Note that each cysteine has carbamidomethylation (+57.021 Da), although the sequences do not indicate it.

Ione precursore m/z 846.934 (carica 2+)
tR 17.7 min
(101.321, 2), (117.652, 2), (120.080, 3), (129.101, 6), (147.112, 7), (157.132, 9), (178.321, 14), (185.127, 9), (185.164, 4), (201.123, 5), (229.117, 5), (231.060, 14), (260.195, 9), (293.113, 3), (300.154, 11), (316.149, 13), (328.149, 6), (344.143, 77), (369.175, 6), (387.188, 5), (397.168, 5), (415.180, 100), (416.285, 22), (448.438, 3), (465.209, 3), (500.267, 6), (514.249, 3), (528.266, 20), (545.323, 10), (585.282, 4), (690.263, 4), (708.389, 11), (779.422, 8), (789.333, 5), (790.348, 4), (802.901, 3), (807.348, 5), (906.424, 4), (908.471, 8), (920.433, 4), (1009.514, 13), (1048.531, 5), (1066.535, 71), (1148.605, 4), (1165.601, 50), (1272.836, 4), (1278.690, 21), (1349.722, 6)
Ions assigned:
y1 +K	147.11
y2 +I	260.20
y4 +GV	416.29
y5 +E	545.32
y6 +Y	708.39
y7 +A	779.42
y8 +E	908.47
y9 +T	1009.51
y10 +G	1066.54
y11 +V	1165.60
y12 +I	1278.69
y13 +A	1349.72
b2 +DD	231.06
b3 +L	344.14
b4 +A	415.18
b5 +I	528.27
y1-H2O	129.10
y10-H2O	1048.53
b4-H2O	397.17
a3	316.15
a4	387.19
a5	500.27
internal-LA-CO	157.13
internal-LA	185.13
internal-DL-CO	201.12
internal-DL	229.12
internal-YE	293.11
internal-DLA	300.15
Sequence: DDLAIVGTEAYEGVIK (almost certain, 99%)
PTMs: none
Explained intensity: 86%
Source protein: S-layer protein (slp, Q6M088)
Residues: 267-282
Organism: Methanococcus maripaludis
Measured neutral mass: 1691.853 Da
Specificity: one end was not made by the enzyme

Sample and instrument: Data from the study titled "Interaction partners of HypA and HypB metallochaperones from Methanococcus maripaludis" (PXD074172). Sample origin: Methanococcus maripaludis. For digestion, trypsin was used. Instrument used: Orbitrap Fusion Lumos.